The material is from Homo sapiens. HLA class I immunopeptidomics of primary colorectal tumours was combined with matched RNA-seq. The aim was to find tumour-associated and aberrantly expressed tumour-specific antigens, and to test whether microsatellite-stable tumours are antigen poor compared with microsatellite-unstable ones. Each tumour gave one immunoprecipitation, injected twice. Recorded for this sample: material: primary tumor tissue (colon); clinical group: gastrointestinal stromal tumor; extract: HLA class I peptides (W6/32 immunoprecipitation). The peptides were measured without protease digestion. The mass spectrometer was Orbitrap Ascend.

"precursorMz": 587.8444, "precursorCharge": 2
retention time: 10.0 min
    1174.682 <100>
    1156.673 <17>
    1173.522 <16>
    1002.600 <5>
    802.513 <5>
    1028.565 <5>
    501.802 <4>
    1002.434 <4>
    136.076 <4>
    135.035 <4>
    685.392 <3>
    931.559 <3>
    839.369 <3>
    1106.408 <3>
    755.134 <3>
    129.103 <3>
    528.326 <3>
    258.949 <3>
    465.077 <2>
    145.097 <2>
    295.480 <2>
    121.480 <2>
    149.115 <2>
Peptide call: ATAEAKISKQK, probability 90%
Elemental formula: C50H91N15O17
Calculated monoisotopic mass: 1173.6717 Da
Precursor mass error: +2.1 ppm
Cleavages seen: 5 of 10
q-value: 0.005
Protein's organism: Homo sapiens
Order not shown by the fragments: A1-T2, A5-I7, S8-Q10
Annotation: {"y7": 802.513, "y8": 931.559, "y9": 1002.600, "y9++": 501.802, "b7": 685.392, "b10": 1028.565, "y1-H2O": 129.103, "a2": 145.097, "precursor": 1174.682}